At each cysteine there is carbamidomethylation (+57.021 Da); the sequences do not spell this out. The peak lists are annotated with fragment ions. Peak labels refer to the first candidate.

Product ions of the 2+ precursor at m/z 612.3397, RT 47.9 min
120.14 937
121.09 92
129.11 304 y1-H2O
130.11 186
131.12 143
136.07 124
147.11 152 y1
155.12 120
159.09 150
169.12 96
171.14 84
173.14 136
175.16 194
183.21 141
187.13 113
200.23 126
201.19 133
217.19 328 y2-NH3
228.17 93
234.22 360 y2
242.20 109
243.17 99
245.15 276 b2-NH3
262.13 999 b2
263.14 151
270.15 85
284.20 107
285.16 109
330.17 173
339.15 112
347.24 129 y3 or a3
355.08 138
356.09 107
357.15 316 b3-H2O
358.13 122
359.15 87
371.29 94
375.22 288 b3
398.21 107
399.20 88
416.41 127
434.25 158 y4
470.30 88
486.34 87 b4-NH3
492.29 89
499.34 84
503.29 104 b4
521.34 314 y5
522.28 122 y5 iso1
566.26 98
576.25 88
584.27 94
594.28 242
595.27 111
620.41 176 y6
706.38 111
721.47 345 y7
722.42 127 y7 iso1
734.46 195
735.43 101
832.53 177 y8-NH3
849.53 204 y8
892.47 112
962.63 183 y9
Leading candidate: FNLQTVSSISK
Est. probability: 0.99
Mods: none; Calculated monoisotopic mass: 1222.6558 Da; Share of listed intensity explained: 46%; From protein: DM10 domain-containing protein (Tb11.47.0006, Q387A9); Organism: Trypanosoma brucei; Order not shown by the fragments: F1-N2, S8-I9

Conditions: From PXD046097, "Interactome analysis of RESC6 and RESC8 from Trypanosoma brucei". The sample derives from Trypanosoma brucei. The sample: strain: procyclic form 29-13; material: mitochondrial extract; extract: streptavidin pulldown of biotinylated proteins; genotype: RESC6-TurboID, RESC14 RNAi. Digest: trypsin. Instrument and fragmentation method: Orbitrap Fusion Lumos, HCD. MS2 resolution: low (0.5 m/z tolerance).